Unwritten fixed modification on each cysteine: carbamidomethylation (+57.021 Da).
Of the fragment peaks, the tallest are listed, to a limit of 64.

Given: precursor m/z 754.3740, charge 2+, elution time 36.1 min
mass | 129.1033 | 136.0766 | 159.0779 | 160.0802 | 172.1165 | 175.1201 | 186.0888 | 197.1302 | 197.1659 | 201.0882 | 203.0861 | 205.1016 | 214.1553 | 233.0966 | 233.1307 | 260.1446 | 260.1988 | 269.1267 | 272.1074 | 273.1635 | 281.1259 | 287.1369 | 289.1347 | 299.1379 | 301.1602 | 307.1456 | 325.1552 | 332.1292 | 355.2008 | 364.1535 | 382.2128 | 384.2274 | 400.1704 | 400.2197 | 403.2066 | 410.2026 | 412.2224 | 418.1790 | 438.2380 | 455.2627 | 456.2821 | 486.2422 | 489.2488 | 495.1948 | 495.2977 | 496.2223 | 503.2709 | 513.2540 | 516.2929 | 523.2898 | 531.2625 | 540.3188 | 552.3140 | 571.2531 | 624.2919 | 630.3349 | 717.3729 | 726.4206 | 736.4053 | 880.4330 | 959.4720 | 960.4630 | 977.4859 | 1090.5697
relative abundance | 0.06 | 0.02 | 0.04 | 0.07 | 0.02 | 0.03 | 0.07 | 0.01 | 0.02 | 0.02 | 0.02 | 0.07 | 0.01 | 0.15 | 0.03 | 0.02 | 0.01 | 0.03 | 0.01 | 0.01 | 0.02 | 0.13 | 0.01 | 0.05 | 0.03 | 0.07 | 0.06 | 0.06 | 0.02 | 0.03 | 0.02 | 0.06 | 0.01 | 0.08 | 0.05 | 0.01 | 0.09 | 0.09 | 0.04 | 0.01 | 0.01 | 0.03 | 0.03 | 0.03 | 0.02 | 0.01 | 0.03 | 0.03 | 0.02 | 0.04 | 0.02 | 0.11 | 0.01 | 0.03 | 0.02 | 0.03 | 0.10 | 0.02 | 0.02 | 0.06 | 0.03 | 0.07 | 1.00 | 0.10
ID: MTGQLPYSNINNR (confidence 99%)
Modifications: none | Molecular formula: C63H102N20O21S | Explained intensity: 65% | Backbone bonds with an ion: 9 of 12 | Source protein: Serine/threonine-protein kinase B-raf (BRAF, P15056) | Residues: 650-662 | Species: Homo sapiens | Measured neutral mass: 1506.733 Da | Order not fixed by the main ion series: M1-T2, G3-Q4
Labelled peaks:
y8+ 977.4859
b2+ 233.0966
int. TGQ 287.1369
y6+ 717.3729
y9+ 1090.5697
b4+ 418.1790
int. TGQL 400.2197
y8-NH3+ 960.4630
a2+ 205.1016
int. GQ 186.0888
y7+ 880.4330
y3+ 403.2066
int. TG 159.0779
y8-H2O+ 959.4720
int. TGQ-H2O 269.1267
y5+ 630.3349
y1+ 175.1201
b5-H2O+ 513.2540
a5+ 503.2709
y8++ 489.2488
Imm-Y 136.0766
b5+ 531.2625
y4+ 516.2929
b4-H2O+ 400.1704
b3-H2O+ 272.1074

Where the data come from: Source species: Homo sapiens. The data were collected using HCD fragmentation.